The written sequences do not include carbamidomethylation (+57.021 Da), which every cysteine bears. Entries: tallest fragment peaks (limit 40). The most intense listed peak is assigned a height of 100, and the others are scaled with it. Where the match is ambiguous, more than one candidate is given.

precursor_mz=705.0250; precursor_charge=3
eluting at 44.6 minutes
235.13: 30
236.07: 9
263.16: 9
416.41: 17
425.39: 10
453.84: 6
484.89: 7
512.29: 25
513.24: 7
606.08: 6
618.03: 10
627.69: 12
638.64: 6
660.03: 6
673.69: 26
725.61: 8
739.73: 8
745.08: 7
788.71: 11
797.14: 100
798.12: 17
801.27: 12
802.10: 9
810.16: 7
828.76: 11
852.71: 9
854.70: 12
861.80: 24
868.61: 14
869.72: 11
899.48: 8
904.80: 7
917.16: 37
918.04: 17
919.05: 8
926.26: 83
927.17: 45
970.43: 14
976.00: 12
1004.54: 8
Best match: YVEEPRTQLEENISHLR - 0.99
Explained intensity: 59% | Backbone bonds with an ion: 9 of 16 | Protein match: MICOS complex subunit (APOO, A0A8D1MC70) | Location: 52-68 | Protein's organism: Sus scrofa | Neutral mass: 2112.053 Da | Stretches of unproven order: P5-E10, E11-N12, H15-L16
Matched peaks:
a2: 235.13
b2: 263.16
y3: 425.39
y4: 512.29
y4 isotope: 513.24
y15^3+ or b5: 618.03
b12^2+: 745.08
y13^2+: 797.14
b13^2+: 801.27
y14-H2O^2+: 852.71
y14^2+: 861.80
y7: 868.61
y15-H2O^2+: 917.16
y15^2+: 926.26
b16^2+: 970.43
y16^2+: 976.00

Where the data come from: Origin (species): Sus scrofa domesticus. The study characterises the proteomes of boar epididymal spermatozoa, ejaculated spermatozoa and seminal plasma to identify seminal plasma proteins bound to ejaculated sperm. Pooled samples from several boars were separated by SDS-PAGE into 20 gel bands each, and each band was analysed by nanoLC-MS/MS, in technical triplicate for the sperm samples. Sample details: strain: Pietrain; material: epididymal spermatozoa; health: mature fertile; fraction: gel band 17; extract: SDS extraction, SDS-PAGE in-gel tryptic digest. Protease for the digest: trypsin. Acquisition: CID on LTQ Orbitrap Velos. Fragment masses are of low resolution, good to about 0.5 m/z.